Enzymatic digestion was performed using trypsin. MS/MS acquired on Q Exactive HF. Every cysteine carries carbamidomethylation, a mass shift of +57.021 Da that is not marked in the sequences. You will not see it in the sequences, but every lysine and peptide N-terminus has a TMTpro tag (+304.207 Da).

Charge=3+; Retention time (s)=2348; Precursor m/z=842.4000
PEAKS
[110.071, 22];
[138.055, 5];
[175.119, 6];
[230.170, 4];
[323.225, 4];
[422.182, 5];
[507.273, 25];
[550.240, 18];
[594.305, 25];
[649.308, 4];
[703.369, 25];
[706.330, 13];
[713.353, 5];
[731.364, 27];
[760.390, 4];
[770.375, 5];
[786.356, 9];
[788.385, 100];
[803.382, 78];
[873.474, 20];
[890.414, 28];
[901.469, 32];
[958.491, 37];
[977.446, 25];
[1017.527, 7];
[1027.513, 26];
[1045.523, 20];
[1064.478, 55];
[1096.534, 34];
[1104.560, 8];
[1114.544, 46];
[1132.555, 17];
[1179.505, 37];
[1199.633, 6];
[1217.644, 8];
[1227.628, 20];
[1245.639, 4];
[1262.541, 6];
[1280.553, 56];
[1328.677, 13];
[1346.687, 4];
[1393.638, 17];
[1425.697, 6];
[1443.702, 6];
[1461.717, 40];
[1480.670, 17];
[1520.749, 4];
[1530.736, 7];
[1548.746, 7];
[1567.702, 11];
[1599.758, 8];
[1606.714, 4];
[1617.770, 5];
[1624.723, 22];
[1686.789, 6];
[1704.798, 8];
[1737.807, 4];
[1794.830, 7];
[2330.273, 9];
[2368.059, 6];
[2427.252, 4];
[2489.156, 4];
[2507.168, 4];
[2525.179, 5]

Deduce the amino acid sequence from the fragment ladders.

The precursor m/z of 842.4000 at charge 3+ translates to a neutral mass of 2524.178 Da.

Series: y; read from: C-terminus; start: water plus a proton (19.018):
y1 175.119: +156.101 = R
y3 422.182: +247.063 = a gap consistent with C(+57.02) + S
y? 550.240: +128.058 = a gap consistent with Q, or A + G
y? 649.308: +99.068 = V
y? 706.330: +57.022 = G
y? 803.382: +97.052 = P
y? 890.414: +87.032 = S
y? 977.446: +87.032 = S
y? 1064.478: +87.032 = S
y? 1179.505: +115.027 = D
y? 1280.553: +101.048 = T
y? 1393.638: +113.085 = L/I
y? 1480.670: +87.032 = S
y? 1567.702: +87.032 = S
y? 1624.723: +57.021 = G
y? 1737.807: +113.084 = L/I
y? 1794.830: +57.023 = G
Remainder from the last y ion to MH+: 730.36 = a gap of unknown composition

With a proton (1.007) as the starting point, the b ladder from the N-terminus reads:
b2 507.273: +506.266 = a gap consistent with A + M, or D + S, after taking off the terminal +304.21
b3 594.305: +87.032 = S
b4 731.364: +137.059 = H
b5 788.385: +57.021 = G
b6 901.469: +113.084 = L/I
b7 958.491: +57.022 = G
b8 1045.523: +87.032 = S
b9 1132.555: +87.032 = S
b10 1245.639: +113.084 = L/I
b11 1346.687: +101.048 = T
b12 1461.717: +115.030 = D
b13 1548.746: +87.029 = S

From these steps alone: [506.266 Da]SHGLGSSLTDSSSPGV[128.058 Da][247.063 Da]R. L stands for leucine or isoleucine, which have the same mass.

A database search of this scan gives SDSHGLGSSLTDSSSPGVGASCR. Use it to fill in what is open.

[TMTpro]-SD weighs 506.266, for the gap of 506.266.
GA weighs 128.059, for the gap of 128.058.
SC[Carbamidomethyl] weighs 247.063, for the gap of 247.063.
The peptide's calculated mass is 2524.178 Da.

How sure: 0.99
Annotated peaks:
| m/z | ion |
|---|---|
| 110.071 | imm. H |
| 175.119 | y1 |
| 422.182 | y3 |
| 507.273 | b2 |
| 550.240 | y5 |
| 594.305 | b3 |
| 649.308 | y6 |
| 703.369 | a4 |
| 706.330 | y7 |
| 713.353 | b4-H2O |
| 731.364 | b4 |
| 760.390 | a5 |
| 770.375 | b5-H2O |
| 786.356 | y8-NH3 |
| 788.385 | b5 |
| 803.382 | y8 |
| 873.474 | a6 |
| 890.414 | y9 |
| 901.469 | b6 |
| 958.491 | b7 |
| 977.446 | y10 |
| 1017.527 | a8 |
| 1027.513 | b8-H2O |
| 1045.523 | b8 |
| 1064.478 | y11 |
| 1104.560 | a9 |
| 1114.544 | b9-H2O |
| 1132.555 | b9 |
| 1179.505 | y12 |
| 1217.644 | a10 |
| 1227.628 | b10-H2O |
| 1245.639 | b10 |
| 1262.541 | y13-H2O |
| 1280.553 | y13 |
| 1328.677 | b11-H2O |
| 1346.687 | b11 |
| 1393.638 | y14 |
| 1443.702 | b12-H2O |
| 1461.717 | b12 |
| 1480.670 | y15 |
| 1520.749 | a13 |
| 1530.736 | b13-H2O |
| 1548.746 | b13 |
| 1567.702 | y16 |
| 1606.714 | y17-H2O |
| 1617.770 | b14-H2O |
| 1624.723 | y17 |
| 1704.798 | b15-H2O |
| 1737.807 | y18 |
| 1794.830 | y19 |
| 2525.179 | parent |